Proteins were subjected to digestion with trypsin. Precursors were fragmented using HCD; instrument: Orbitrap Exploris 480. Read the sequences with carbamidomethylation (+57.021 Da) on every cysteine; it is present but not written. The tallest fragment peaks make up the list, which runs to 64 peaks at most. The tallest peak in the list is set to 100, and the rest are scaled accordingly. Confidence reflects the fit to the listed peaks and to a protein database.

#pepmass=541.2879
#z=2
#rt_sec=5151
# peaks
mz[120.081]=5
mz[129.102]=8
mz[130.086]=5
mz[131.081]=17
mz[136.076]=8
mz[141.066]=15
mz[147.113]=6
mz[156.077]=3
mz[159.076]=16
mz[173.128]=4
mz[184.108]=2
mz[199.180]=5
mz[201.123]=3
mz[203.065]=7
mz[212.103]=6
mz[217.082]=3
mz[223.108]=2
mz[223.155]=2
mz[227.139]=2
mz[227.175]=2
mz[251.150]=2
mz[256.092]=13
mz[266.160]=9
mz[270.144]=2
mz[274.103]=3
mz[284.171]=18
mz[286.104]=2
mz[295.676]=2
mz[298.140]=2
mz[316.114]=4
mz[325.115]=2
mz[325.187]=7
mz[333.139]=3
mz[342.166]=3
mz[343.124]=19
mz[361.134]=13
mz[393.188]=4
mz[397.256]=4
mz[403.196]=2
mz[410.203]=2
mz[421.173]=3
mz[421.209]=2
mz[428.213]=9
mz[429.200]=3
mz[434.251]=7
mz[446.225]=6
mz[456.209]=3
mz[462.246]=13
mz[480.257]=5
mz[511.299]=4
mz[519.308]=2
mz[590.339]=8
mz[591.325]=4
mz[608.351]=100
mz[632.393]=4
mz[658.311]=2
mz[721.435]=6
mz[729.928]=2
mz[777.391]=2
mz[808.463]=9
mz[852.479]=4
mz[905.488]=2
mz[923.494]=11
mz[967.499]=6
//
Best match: GTDSIPNLHK, probability 0.99
Modifications: none; Elemental formula: C46H76N14O16; Mass error: +4.5 ppm; Bond coverage: 8 of 9; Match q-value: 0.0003
Annotation:
608.35	y5
343.12	b4-H2O
284.17	y2
131.08	a2
159.08	b2
141.07	b2-H2O
256.09	b3-H2O
361.13	b4
462.25	y8^2
923.49	y8
808.46	y7
266.16	y2-H2O
129.10	y1-H2O
203.07	DS internal
325.19	IPN internal
147.11	y1
721.44	y6
212.10	PN internal
130.09	y1-NH3
173.13	SI-CO internal
397.26	y3
511.30	y4
591.33	y5-NH3
456.21	b5-H2O
201.12	SI internal
333.14	a4
274.10	b3
217.08	TD internal
223.16	LH-CO internal
184.11	PN-CO internal
905.49	y8-H2O
251.15	LH internal